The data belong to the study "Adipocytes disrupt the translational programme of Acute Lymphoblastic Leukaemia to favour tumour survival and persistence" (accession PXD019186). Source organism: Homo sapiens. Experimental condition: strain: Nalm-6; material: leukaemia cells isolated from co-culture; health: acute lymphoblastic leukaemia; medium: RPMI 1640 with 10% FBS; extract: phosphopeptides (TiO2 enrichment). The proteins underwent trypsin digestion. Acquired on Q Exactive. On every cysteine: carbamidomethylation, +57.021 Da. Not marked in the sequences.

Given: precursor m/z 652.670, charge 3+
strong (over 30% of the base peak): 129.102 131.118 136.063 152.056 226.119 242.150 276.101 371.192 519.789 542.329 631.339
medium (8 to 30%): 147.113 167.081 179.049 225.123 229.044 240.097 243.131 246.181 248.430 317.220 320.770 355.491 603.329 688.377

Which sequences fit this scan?
LQELLGPS(+79.97)PQRDPQAVK
Certainty: 0.99
Also possible: none close

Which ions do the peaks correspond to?
y5 = 542.33, b2 = 242.15, y1-H2O = 129.10, y9(2+) = 519.79, b3 = 371.19, y12-H3PO4(2+) = 631.34, b2-NH3 = 225.12, y3 = 317.22, y2 = 246.18, y1 = 147.11

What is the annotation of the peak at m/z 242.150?
Identity of m/z 242.150: b2 - the first 2 residues (LQ), charge 1+.

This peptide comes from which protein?
Zinc finger protein 263 (ZNF263, O14978), residues 171 to 187.